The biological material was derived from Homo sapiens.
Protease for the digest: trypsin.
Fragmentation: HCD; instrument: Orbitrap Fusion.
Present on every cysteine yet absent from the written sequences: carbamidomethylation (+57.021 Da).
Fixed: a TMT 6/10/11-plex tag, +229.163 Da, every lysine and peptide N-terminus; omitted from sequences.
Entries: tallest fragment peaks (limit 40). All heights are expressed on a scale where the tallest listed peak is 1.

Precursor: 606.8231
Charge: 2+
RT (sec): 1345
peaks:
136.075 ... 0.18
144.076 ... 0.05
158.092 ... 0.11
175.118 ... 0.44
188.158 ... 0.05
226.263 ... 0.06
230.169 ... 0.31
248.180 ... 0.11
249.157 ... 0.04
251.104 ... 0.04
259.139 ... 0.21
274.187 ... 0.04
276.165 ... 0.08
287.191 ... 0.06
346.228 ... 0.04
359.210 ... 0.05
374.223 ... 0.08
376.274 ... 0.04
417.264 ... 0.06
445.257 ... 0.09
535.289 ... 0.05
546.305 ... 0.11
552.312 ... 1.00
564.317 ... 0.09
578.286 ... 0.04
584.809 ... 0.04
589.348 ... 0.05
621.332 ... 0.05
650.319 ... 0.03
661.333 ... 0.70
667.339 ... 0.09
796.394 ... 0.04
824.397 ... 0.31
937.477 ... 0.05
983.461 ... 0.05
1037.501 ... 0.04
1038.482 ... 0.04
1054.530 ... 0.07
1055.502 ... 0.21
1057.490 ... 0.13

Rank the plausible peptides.
GSATN[Deamidated]YITR
Probability correct: 0.99
Lower-ranked matches: none

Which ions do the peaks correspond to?
136.08 immonium Y
158.09 y1-NH3
175.12 y1
230.17 cleaved tag
259.14 y2-NH3
276.17 y2
287.19 b1
346.23 a2
374.22 b2
417.26 a3
445.26 b3
535.29 y4-NH3
546.31 b4
552.31 y4
650.32 y5-NH3
661.33 b5
667.34 y5
824.40 b6
937.48 b7

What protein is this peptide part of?
Pescadillo homolog (PES1, O00541), residues 12 to 20.

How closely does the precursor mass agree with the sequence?
Theoretical m/z 606.8247; mass error -2.7 ppm.